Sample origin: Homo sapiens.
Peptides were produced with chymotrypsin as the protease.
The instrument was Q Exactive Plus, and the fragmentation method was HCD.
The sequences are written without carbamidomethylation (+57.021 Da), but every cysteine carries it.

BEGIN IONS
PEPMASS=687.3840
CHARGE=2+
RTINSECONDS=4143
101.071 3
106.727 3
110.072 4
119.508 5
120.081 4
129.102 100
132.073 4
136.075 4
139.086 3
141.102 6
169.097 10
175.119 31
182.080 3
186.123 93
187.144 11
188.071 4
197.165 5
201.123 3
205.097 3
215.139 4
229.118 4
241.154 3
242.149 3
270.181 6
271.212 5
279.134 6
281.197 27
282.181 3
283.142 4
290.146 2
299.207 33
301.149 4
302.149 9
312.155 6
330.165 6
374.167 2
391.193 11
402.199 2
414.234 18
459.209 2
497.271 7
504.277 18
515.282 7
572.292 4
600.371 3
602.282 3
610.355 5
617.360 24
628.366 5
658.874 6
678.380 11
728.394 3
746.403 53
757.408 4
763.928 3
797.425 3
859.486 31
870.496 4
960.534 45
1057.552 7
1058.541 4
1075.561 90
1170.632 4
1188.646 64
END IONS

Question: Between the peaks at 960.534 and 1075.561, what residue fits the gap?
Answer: The difference is 115.027, which corresponds to aspartate (D), residue mass 115.027.

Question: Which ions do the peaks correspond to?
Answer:
  175.119 y1+
  290.146 y2+
  391.193 y3+
  504.277 y4+
  617.360 y5+
  746.403 y6+
  859.486 y7+
  960.534 y8+
  1075.561 y9+
  1188.646 y10+
  658.874 y11++
  186.123 b2+
  299.207 b3+
  414.234 b4+
  515.282 b5+
  628.366 b6+
  757.408 b7+
  870.496 b8+
  374.167 y3-NH3+
  728.394 y6-H2O+
  1057.552 y9-H2O+
  1058.541 y9-NH3+
  1170.632 y10-H2O+
  169.097 b2-NH3+
  281.197 b3-H2O+
  282.181 b3-NH3+
  497.271 b5-H2O+
  610.355 b6-H2O+
  271.212 a3+
  600.371 a6+
  678.380 p-H2O++
  187.144 int(TI-CO)
  201.123 int(ID-CO)
  215.139 int(TI)
  229.118 int(ID)
  312.155 int(IDT-H2O)
  330.165 int(IDT)
  459.209 int(DTIE)

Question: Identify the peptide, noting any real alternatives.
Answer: GKIDTIEIITDR, very high